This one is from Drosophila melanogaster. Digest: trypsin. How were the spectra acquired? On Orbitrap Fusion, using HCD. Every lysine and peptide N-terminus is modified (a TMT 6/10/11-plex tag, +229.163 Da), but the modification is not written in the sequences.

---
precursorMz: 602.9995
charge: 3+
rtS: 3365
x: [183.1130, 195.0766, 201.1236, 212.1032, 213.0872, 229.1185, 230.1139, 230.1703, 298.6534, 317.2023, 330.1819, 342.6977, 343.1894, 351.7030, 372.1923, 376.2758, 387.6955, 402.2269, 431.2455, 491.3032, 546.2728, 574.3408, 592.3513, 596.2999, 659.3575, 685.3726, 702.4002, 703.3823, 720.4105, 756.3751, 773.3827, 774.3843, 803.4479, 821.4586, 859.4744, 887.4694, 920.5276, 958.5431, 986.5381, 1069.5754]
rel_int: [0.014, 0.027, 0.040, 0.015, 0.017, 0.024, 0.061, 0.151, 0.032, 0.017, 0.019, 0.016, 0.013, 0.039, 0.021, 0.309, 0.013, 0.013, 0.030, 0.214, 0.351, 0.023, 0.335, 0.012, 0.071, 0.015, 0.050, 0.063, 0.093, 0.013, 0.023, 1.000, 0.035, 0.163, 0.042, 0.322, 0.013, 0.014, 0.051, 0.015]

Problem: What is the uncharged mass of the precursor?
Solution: Using (m/z − 1.00728) × 3, the mass is 1805.977 Da.

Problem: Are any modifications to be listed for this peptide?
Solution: No reportable modification.

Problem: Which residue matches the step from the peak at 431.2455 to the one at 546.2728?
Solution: Measured gap 115.0273 versus residue mass 115.0269: a match to aspartate (D).

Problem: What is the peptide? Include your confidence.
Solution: SNDIDLVTQTDK (secure, 99%)

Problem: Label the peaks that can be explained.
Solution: 376.2758 is y1; 491.3032 is y2; 592.3513 is y3; 720.4105 is y4; 821.4586 is y5; 920.5276 is y6; 317.2023 is b1; 431.2455 is b2; 546.2728 is b3; 659.3575 is b4; 774.3843 is b5; 887.4694 is b6; 986.5381 is b7; 574.3408 is y3-H2O; 702.4002 is y4-H2O; 703.3823 is y4-NH3; 351.7030 is y4-H2O++; 803.4479 is y5-H2O; 402.2269 is y5-H2O++; 756.3751 is b5-H2O; 1069.5754 is b8-H2O; 859.4744 is a6; 958.5431 is a7; 183.1130 is internal-VT-H2O; 201.1236 is internal-VT; 212.1032 is internal-TQ-H2O; 229.1185 is internal-DI; 230.1139 is internal-TQ; 230.1703 is cleaved tag

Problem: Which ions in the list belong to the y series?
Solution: y1, y2, y3, y4, y5 and y6.